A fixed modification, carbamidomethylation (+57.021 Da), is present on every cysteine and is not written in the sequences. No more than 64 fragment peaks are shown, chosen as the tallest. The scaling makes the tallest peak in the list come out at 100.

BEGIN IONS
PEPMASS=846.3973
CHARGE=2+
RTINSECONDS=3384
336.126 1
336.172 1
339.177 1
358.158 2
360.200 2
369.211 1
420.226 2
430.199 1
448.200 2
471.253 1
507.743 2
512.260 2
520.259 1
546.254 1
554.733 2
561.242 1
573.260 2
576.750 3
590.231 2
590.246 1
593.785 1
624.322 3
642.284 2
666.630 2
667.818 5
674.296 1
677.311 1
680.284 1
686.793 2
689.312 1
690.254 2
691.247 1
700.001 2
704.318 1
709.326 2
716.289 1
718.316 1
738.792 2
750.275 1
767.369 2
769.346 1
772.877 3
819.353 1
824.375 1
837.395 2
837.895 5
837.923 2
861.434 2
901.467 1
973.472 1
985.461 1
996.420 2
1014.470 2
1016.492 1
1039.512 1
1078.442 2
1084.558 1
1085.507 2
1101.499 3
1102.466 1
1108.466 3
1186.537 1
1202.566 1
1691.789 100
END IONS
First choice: SAVTMTSPFM(+15.99)DAYVR, long shot, 35%
Ion assignments: 1014.47 = y8, 507.74 = y8++, 1101.50 = y9, 1202.57 = y10, 767.37 = y13++, 420.23 = y3-NH3, 709.33 = y12-NH3++, 573.26 = b6-H2O, 837.40 = parent-H2O++, 837.90 = parent-NH3++, 1691.79 = parent

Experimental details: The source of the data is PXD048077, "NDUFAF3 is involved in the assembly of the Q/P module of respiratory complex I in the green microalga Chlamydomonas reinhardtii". The sample derives from Chlamydomonas reinhardtii. Experimental condition: material: purified mitochondria; extract: immunoprecipitation eluate. Peptides were generated by digestion with trypsin. The mass spectrometer was Q Exactive.